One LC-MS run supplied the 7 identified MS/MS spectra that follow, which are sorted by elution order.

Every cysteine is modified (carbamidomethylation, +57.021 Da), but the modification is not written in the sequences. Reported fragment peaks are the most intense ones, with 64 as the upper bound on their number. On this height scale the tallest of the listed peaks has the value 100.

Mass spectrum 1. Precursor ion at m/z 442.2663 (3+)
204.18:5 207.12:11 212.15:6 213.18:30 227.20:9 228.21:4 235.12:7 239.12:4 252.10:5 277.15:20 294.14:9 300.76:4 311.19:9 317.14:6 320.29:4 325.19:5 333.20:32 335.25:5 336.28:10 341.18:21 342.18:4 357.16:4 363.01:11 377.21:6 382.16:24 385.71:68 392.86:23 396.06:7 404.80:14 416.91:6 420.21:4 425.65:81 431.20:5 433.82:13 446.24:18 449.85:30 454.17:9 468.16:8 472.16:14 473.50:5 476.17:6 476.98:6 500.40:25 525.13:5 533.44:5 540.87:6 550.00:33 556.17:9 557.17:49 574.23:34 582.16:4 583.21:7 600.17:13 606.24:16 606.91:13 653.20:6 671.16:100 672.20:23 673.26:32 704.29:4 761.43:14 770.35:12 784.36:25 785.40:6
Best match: ILVTHGHLHGIK (prob. 90%)
Elemental formula: C61H101N19O14
Theoretical neutral mass: 1323.7775 Da
Explained intensity: 17%
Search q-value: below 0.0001
Peaks accounted for:
b2+	227.20
b6++	311.19
y3+	317.14
y11+++	404.80
y8++	449.85
y4+	454.17
y9++	500.40
b10++	533.44
y10++	550.00
y11++	606.24
y6+	704.29
y7+	761.43

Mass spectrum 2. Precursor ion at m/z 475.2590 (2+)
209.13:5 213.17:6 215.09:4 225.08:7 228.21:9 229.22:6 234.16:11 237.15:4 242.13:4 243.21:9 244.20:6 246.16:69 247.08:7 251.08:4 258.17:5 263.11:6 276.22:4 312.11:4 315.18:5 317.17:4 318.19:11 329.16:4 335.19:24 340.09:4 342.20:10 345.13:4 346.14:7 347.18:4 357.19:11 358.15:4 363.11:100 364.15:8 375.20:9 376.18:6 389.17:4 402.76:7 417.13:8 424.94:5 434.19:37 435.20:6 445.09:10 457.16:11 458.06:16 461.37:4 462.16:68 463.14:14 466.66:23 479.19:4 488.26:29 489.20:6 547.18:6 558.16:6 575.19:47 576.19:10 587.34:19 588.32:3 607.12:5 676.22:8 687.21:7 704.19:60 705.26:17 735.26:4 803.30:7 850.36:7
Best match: (pyro)-QNHVLEVK (prob. 99%)
Elemental formula: C42H68N12O13
Theoretical neutral mass: 948.5029 Da
Explained intensity: 70%
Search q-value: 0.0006
Peaks accounted for:
b2-NH3+	209.13
y2-H2O+	228.21
y2+	246.16
a3+	335.19
b3-H2O+	345.13
b3-NH3+	346.14
y3-H2O+	357.19
b3+	363.11
b3+ 13C	364.15
y3+	375.20
a4+	434.19
b4-NH3+	445.09
b4+	462.16
b4+ 13C	463.14
y4+	488.26
y4+ 13C	489.20
b5-NH3+	558.16
b5+	575.19
b5+ 13C	576.19
y5+	587.34
y5+ 13C	588.32
b6-NH3+	687.21
b6+	704.19
b6+ 13C	705.26
b7+	803.30

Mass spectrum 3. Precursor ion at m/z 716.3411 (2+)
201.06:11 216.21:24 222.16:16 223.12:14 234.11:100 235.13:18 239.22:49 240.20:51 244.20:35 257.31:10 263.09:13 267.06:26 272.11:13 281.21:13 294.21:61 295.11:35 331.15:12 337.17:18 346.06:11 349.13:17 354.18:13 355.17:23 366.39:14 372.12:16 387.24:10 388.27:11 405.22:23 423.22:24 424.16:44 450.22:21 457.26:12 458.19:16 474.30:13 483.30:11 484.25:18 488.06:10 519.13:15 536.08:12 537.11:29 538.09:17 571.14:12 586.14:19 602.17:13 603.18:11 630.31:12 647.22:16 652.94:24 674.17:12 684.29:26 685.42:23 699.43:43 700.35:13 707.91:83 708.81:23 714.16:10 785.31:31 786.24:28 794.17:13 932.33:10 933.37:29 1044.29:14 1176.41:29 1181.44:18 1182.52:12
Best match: QKDQFTFSTDSK (prob. 99%)
Elemental formula: C62H94N16O23
Theoretical neutral mass: 1430.6678 Da
Explained intensity: 32%
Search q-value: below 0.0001
Peaks accounted for:
y2+	234.11
b2-H2O+	239.22
b2-NH3+	240.20
y3-H2O+	331.15
y3+	349.13
b3-H2O+	354.18
b3-NH3+	355.17
b3+	372.12
y4+	450.22
y5+	537.11
b5-NH3+	630.31
b5+	647.22
y6+	684.29
y7+	785.31
y8+	932.33
b10-NH3+	1181.44
b10-NH3+ 13C	1182.52

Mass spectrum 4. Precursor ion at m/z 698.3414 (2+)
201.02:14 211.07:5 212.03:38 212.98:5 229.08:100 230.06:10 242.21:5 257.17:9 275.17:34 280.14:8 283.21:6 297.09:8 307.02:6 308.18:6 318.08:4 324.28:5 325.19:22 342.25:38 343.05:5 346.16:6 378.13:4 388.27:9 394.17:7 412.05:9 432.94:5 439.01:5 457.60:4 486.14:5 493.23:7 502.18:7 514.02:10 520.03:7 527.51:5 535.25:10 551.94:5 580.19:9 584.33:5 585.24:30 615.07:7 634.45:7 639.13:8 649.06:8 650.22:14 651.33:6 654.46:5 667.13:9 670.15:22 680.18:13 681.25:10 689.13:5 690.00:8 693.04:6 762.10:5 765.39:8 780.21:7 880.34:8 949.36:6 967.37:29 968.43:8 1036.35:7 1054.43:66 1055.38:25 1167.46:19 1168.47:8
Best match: NNLSSDDDFIKK (prob. 99%)
Elemental formula: C59H94N16O23
Theoretical neutral mass: 1394.6678 Da
Explained intensity: 62%
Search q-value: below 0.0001
Peaks accounted for:
a2+	201.02
b2-H2O+	211.07
b2-NH3+	212.03
b2+	229.08
y2-H2O+	257.17
y2+	275.17
b3-NH3+	325.19
b3+	342.25
y3+	388.27
b4-NH3+	412.05
y4+	535.25
y10++	584.33
y5+	650.22
y5+ 13C	651.33
y6+	765.39
y7+	880.34
y8-H2O+	949.36
y8+	967.37
y8+ 13C	968.43
y9-H2O+	1036.35
y9+	1054.43
y9+ 13C	1055.38
y10+	1167.46
y10+ 13C	1168.47

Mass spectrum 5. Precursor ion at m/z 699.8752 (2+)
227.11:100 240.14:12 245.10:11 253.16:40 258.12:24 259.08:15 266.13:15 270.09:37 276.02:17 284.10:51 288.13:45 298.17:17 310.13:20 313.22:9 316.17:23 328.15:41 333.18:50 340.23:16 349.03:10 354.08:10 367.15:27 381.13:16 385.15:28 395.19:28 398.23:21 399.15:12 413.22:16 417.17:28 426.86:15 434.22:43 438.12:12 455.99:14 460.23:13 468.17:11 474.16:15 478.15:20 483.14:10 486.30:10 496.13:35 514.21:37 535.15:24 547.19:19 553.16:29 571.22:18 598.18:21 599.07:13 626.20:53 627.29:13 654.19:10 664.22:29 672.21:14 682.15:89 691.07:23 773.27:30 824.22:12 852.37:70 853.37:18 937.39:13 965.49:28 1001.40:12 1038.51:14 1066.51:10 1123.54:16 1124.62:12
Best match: LRQPMPELTGEK (prob. 99%)
Elemental formula: C60H103N17O19S
Theoretical neutral mass: 1397.7337 Da
Explained intensity: 40%
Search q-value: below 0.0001
Peaks accounted for:
b2-NH3+	253.16
y2-H2O+	258.12
b2+	270.09
y2+	276.02
y3-NH3+	316.17
y3+	333.18
b3-NH3+	381.13
b3+	398.23
y4-NH3+	417.17
y4+	434.22
b4-NH3+	478.15
y5+	547.19
b5+	626.20
b5+ 13C	627.29
parent-H2O++	691.07
y7+	773.27
b7+	852.37
b7+ 13C	853.37
b8+	965.49
y9+	1001.40
b9+	1066.51
b10+	1123.54
b10+ 13C	1124.62

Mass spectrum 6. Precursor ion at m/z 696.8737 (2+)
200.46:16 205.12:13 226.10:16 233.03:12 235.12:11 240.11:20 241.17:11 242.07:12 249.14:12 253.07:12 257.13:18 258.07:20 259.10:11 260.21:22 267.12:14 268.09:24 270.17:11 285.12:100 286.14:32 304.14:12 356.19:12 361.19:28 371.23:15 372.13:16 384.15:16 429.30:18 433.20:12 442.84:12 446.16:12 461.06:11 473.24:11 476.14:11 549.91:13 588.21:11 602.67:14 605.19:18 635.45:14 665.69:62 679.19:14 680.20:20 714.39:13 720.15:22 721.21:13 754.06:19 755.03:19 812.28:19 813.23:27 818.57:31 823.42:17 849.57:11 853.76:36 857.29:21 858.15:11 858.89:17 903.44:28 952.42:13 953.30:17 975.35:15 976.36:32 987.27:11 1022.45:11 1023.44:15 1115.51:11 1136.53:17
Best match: KELAEAAYEQLK (prob. 90%)
Elemental formula: C62H101N15O21
Theoretical neutral mass: 1391.7296 Da
Explained intensity: 12%
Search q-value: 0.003
Peaks accounted for:
b2-H2O+	240.11
y2-H2O+	242.07
b2+	258.07
y2+	260.21
b3+	371.23
y8++	476.14
y5+	680.20
y9+	1022.45
b10-H2O+	1115.51

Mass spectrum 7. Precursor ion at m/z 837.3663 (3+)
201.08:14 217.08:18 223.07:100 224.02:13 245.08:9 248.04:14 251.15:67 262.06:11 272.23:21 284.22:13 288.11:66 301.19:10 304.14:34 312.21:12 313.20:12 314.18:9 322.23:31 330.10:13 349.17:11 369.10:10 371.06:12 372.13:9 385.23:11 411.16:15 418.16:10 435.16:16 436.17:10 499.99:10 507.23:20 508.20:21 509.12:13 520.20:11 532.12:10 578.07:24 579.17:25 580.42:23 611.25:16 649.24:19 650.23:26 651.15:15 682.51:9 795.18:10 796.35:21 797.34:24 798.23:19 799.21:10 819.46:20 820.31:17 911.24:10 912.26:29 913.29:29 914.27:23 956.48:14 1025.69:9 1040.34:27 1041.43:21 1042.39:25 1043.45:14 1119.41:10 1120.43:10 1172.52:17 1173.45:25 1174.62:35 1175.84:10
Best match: LHWSTETTGTNYYTCNYWGR (prob. 90%)
Elemental formula: C112H152N30O35S
Theoretical neutral mass: 2509.0757 Da
Explained intensity: 18%
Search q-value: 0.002
Peaks accounted for:
a2+	223.07
b2+	251.15
y3+	418.16
b14-H2O++ or y13-H2O++	819.46
y7+ or b8+	956.48
y8+	1119.41

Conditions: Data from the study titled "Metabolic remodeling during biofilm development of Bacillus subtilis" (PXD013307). Sampled organism(s): Bacillus subtilis subsp. subtilis NCIB 3610 = ATCC 6051 = DSM 10. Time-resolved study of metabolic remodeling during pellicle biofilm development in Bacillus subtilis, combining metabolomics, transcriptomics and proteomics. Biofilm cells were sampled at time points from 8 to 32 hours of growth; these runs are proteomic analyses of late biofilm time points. Sample details: strain: NCIB 3610; material: pellicle biofilm cells; time: 32 h. enzyme=trypsin. Fragmentation used: HCD. Fragments were measured at unit resolution, so match them within 0.5 m/z.